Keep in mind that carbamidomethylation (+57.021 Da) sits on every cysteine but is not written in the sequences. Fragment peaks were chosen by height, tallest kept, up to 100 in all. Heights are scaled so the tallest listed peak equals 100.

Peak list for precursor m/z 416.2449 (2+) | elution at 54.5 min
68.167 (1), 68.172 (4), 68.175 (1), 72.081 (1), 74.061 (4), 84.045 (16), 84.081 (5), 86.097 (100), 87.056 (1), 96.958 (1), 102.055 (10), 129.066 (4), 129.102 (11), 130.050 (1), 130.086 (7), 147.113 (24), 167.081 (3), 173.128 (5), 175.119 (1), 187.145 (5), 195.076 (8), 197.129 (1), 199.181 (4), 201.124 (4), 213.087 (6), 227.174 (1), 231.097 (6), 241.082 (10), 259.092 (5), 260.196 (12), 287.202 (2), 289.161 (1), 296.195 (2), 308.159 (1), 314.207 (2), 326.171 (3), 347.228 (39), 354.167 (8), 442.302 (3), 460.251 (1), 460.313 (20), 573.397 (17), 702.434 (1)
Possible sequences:
1) EEIISLK, 50%
2) EELLSLK, 50%
Fragment assignments, taking the likeliest candidate: y1 (147.113) | y2 (260.196) | y3 (347.228) | y4 (460.313) | y5 (573.397) | y5(2+) (287.202) | y6 (702.434) | b2 (259.092) | y1-H2O (129.102) | y1-NH3 (130.086) | y4-H2O (442.302) | b2-H2O (241.082) | b3-H2O (354.167) | a1 (102.055) | a2 (231.097) | int IS-CO (173.128) | int II-CO (199.181) | int IS (201.124) | int II (227.174) | int IIS-H2O (296.195) | int IIS (314.207) | imm(E-H2O) (84.045) | imm(K-NH3) (84.081) | imm(L/I) (86.097)

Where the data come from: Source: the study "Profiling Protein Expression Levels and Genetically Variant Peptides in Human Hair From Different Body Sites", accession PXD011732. The sample material stems from Homo sapiens. Peptides were produced with trypsin as the protease. Instrument: Q Exactive; fragmentation: HCD.